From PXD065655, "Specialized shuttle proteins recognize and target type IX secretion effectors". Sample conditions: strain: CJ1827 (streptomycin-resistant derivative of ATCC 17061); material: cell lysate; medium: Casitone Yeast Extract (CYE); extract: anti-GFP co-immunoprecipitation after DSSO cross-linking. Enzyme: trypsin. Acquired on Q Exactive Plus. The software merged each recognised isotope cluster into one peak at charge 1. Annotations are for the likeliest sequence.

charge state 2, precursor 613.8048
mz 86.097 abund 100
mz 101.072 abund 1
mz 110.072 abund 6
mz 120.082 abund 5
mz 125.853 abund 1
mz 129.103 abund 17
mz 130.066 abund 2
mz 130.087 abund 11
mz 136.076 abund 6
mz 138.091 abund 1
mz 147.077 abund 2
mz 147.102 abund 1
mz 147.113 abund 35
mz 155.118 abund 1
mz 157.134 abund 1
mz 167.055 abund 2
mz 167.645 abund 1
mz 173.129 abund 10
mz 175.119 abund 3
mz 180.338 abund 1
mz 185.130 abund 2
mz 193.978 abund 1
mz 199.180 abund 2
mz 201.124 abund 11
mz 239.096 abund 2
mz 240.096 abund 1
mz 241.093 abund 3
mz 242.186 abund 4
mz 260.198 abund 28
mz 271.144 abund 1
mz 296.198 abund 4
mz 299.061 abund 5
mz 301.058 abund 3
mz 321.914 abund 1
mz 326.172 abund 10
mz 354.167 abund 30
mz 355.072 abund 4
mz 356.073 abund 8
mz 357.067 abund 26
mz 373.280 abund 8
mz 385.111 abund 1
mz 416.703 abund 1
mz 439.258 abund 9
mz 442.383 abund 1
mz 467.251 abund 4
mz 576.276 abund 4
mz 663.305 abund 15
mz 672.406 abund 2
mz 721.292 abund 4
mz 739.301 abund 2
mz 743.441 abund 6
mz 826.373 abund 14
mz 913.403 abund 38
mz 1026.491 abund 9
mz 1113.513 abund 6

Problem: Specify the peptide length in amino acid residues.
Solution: 11 residues.

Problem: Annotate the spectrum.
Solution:
* 175.119 = y1
* 576.276 = y5
* 663.305 = y6
* 826.373 = y7
* 913.403 = y8
* 1026.491 = y9
* 1113.513 = y10
* 201.124 = b2
* 296.198 = b3-H2O
* 173.129 = a2
* 86.097 = immonium L/I
* 136.076 = immonium Y

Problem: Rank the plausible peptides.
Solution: {"ISISYSTNGER": "99%"}

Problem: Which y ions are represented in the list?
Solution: y1, y5, y6, y7, y8, y9 and y10.

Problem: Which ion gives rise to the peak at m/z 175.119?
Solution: The peak at m/z 175.119 is the ion y1, which here means the last residue (R), charge 1+.